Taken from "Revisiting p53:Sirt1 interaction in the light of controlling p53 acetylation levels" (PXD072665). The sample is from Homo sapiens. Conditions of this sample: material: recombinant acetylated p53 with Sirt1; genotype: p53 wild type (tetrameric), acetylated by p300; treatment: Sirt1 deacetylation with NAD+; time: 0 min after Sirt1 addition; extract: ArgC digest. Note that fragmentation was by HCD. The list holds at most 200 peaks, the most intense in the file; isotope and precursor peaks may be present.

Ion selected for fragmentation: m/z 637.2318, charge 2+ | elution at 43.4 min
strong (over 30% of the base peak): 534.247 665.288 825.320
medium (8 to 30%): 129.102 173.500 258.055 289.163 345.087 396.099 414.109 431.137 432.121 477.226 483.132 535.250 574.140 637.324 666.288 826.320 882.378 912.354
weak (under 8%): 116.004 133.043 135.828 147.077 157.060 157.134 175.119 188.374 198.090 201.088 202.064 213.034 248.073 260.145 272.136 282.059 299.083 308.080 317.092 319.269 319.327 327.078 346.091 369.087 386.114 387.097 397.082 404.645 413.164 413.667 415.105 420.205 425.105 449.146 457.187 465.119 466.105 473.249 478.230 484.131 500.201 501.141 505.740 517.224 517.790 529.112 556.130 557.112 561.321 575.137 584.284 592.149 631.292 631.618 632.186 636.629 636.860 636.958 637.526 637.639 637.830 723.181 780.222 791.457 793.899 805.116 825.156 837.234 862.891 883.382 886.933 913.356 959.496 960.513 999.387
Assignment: C(+57.02)NSSC(+57.02)MGGMNR
Estimated probability: 99%
Mods: carbamidomethylation on C1 and carbamidomethylation on C5 | Monoisotopic mass: 1272.4468 Da | Precursor mass error: +1.8 ppm | Explained intensity: 58% | Cleavages seen: 9 of 10 | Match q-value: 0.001 | Protein match: Cellular tumor antigen p53 (TP53, P04637) | Residues: 238-248 | Organism: Homo sapiens | Precursor neutral mass: 1272.449 Da | Peptide ends: one end was not made by the enzyme | Order taken from the database: C1-N2
Fragment ions:
133.043,a1
175.119,y1
248.073,internal-SC(+57.02)
258.055,b2-NH3
272.136,y2-NH3
289.163,y2
345.087,b3-NH3
346.091,b3-NH3 13C
413.164,y7 2+
413.667,y7 2+ 13C
420.205,y3
431.137,b4-H2O
432.121,b4-NH3
449.146,b4
477.226,y4
478.230,y4 13C
500.201,y9 2+
517.224,y5-NH3
534.247,y5
535.250,y5 13C
592.149,b5-NH3
665.288,y6
666.288,y6 13C
825.320,y7
826.320,y7 13C
837.234,b8-NH3
912.354,y8
913.356,y8 13C
999.387,y9